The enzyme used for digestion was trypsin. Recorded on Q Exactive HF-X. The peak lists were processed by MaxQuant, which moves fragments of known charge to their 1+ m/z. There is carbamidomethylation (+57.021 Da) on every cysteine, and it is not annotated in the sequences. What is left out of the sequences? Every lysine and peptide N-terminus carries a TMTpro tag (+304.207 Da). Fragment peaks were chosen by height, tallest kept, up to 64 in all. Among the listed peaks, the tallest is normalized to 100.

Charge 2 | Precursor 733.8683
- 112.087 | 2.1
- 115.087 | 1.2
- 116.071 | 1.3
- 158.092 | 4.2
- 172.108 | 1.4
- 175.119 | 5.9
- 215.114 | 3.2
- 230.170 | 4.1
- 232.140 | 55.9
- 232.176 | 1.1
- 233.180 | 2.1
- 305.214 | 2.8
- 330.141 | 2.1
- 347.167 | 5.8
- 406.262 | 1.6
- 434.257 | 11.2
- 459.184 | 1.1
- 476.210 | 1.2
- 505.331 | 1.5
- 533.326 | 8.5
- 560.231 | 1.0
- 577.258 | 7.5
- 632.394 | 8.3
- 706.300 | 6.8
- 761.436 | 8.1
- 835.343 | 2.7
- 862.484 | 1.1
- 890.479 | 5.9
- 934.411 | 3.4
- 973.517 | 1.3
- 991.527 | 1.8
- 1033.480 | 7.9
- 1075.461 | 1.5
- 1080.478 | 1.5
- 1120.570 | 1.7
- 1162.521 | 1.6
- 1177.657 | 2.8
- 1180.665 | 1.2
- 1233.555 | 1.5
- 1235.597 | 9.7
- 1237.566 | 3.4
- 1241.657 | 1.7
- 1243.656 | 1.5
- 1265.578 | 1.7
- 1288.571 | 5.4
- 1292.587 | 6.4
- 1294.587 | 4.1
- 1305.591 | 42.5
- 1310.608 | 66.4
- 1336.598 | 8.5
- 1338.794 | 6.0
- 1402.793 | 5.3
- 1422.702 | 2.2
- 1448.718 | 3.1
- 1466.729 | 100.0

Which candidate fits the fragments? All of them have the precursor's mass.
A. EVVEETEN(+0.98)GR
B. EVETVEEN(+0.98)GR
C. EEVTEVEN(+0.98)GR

Answer: A
A count of matched b and y ions gives 17 for A, 13 for B and 10 for C.

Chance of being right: 0.99
Peaks accounted for: 175.119 -> y1 | 232.140 -> y2 | 347.167 -> y3 | 476.210 -> y4 | 577.258 -> y5 | 706.300 -> y6 | 835.343 -> y7 | 934.411 -> y8 | 1033.480 -> y9 | 434.257 -> b1 | 533.326 -> b2 | 632.394 -> b3 | 761.436 -> b4 | 890.479 -> b5 | 991.527 -> b6 | 1120.570 -> b7 | 1235.597 -> b8 | 158.092 -> y1-NH3 | 215.114 -> y2-NH3 | 330.141 -> y3-NH3 | 459.184 -> y4-NH3 | 560.231 -> y5-NH3 | 973.517 -> b6-H2O | 406.262 -> a1 | 505.331 -> a2 | 862.484 -> a5 | 1466.729 -> precursor | 112.087 -> R-NH3 immonium | 305.214 -> whole tag